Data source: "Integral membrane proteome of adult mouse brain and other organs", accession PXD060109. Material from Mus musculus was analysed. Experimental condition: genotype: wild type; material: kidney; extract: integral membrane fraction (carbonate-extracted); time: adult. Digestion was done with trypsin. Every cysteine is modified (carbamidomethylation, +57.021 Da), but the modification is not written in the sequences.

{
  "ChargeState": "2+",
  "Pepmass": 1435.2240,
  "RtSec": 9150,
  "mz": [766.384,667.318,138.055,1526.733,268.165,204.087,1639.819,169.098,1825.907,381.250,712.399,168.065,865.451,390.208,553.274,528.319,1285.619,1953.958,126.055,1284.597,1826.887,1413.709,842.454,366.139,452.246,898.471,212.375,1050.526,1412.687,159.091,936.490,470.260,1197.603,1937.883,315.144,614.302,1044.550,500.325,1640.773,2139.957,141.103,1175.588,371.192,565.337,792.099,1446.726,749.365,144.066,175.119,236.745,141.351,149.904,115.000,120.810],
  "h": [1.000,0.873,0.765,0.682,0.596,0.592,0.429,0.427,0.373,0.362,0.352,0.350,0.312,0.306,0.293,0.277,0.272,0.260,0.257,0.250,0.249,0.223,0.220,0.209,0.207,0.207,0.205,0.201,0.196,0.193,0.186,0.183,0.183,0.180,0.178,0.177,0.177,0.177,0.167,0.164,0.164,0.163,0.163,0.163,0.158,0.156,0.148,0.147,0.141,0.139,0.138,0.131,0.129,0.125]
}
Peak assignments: int PA-CO 141.103, imm. W 159.091, int PA 169.098, y1 175.119, int PAV 268.165, int WQ 315.144, b4 371.192, int PAVL 381.250, y3 390.208, b5-H2O 452.246, b5 470.260, int PAVLF 528.319, y4 553.274, b6-H2O 565.337, y5 667.318, b7-H2O 712.399, y6-NH3 749.365, y6 766.384, y7 865.451, b8-H2O 898.471, y8 936.490, b9 1044.550, y9 1050.526, y10 1197.603, y12 1412.687, y13 1526.733, y14 1639.819, y15 1825.907, y16 1953.958
Ranked matches:
- TTPAVLFWQWINQSFNAVVNYTNR	99%
Elemental formula: C134H193N35O36
Precursor error: -0.5 ppm
Matched intensity: 62%
Cleavages seen: 16 of 23
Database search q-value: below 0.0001
Source protein: Sideroflexin-1 (Sfxn1, Q99JR1)
Protein positions: 113-136
Measured neutral mass: 2868.433 Da